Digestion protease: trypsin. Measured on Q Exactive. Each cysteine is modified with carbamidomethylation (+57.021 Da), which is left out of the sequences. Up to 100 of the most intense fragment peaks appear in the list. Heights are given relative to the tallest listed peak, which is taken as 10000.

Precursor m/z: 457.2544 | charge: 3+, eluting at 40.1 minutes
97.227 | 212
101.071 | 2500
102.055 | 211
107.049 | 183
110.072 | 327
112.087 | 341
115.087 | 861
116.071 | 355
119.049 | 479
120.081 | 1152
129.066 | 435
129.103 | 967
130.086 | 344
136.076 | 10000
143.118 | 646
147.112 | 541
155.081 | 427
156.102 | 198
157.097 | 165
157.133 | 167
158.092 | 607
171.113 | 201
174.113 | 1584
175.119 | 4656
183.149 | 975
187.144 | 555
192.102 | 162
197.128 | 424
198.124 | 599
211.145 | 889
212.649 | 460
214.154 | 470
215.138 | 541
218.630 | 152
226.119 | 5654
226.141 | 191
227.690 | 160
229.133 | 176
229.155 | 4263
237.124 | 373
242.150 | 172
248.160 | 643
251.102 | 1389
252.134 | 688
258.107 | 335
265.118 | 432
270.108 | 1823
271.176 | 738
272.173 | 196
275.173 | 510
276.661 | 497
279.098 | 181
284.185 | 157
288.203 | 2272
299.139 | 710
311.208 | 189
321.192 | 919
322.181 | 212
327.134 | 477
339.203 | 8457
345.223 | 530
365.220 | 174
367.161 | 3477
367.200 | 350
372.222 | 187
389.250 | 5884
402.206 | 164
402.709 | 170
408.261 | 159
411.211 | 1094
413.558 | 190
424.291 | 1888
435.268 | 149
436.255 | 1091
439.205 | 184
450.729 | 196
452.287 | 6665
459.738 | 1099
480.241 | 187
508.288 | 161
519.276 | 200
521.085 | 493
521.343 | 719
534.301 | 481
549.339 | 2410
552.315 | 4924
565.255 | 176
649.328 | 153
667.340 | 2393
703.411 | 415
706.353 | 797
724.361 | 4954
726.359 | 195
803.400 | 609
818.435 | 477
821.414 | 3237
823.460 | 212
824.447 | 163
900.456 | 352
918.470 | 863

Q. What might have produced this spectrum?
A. IPQLPPGDYTLR, very high, 99%

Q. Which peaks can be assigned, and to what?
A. immonium Q 101.071 | immonium R-NH3 112.087 | immonium Y 136.076 | int PG 155.081 | y1-NH3 158.092 | y1 175.119 | a2 183.149 | int TL-CO 187.144 | int TL-H2O 197.128 | int PQ-CO 198.124 | b2 211.145 | int QL-CO 214.154 | int TL 215.138 | int PQ 226.119 | int YT-CO 237.124 | int QL 242.150 | int DY-CO 251.102 | int PPG 252.134 | int YT 265.118 | int PGD 270.108 | y2-NH3 271.176 | y4++ 276.661 | int DY 279.098 | y2 288.203 | a3 311.208 | b3-H2O 321.192 | b3 339.203 | int LPPG 365.220 | int PPGD 367.161 | y3-NH3 372.222 | y3 389.250 | y7-H2O++ 402.206 | y7-H2O++ M+1 402.709 | y7++ 411.211 | a4 424.291 | int PQLP 436.255 | y8-H2O++ 450.729 | b4 452.287 | y8++ 459.738 | a5 521.343 | y4-H2O 534.301 | b5 549.339 | y4 552.315 | y5-H2O 649.328 | y5 667.340 | b7 703.411 | y6-H2O 706.353 | y6 724.361 | y7-H2O 803.400 | b8 818.435 | y7 821.414 | y8-H2O 900.456 | y8 918.470

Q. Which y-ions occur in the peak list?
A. y1, y2, y3, y4, y5, y6, y7 and y8.

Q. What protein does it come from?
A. TonB-dependent transporter Oar (oar, P38370), residues 72 to 83 (shared; other genes: 2).